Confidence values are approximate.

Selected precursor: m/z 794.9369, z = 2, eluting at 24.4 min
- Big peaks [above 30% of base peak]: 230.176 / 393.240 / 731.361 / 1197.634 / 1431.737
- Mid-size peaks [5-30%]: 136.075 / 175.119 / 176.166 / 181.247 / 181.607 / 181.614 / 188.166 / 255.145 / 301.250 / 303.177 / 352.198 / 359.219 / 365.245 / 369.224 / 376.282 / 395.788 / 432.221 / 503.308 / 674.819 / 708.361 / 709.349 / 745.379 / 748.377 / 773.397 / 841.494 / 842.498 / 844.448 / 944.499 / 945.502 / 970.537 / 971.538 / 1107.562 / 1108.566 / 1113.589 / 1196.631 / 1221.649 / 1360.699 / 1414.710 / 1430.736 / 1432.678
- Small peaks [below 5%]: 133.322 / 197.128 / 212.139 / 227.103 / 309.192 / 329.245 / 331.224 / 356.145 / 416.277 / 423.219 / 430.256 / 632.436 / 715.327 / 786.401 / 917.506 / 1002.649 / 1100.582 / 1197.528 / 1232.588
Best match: (tmt)-YPEEPVYLPPR (99%)
PTMs: a TMT 6/10/11-plex tag on the N-terminus
Chemical formula: C73[13C]4H114N15[15N]O20
Theoretical neutral mass: 1587.8500 Da
Explained intensity: 27%
Bond coverage: 7 of 10
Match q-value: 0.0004
Protein match: NADH-quinone oxidoreductase subunit I (nuoI, P0AFD8)
Residues whose order the peaks leave open: P2-E3, P5-V6
Annotation: 136.08: imm. Y; 175.12: y1; 255.15: y2-NH3; 352.20: y3-NH3; 356.15: int PEE; 365.25: a1; 369.22: y3; 393.24: b1; 715.33: int PEEPVY; 748.38: b4; 841.49: y7; 842.50: y7 isotope; 944.50: b6; 970.54: y8; 1107.56: b7; 1196.63: y10

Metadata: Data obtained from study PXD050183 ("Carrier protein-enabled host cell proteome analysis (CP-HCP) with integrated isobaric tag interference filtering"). The material is from Escherichia coli. Protein digestion was performed with trypsin. Instrument used: Orbitrap Fusion. Fragmentation used: HCD.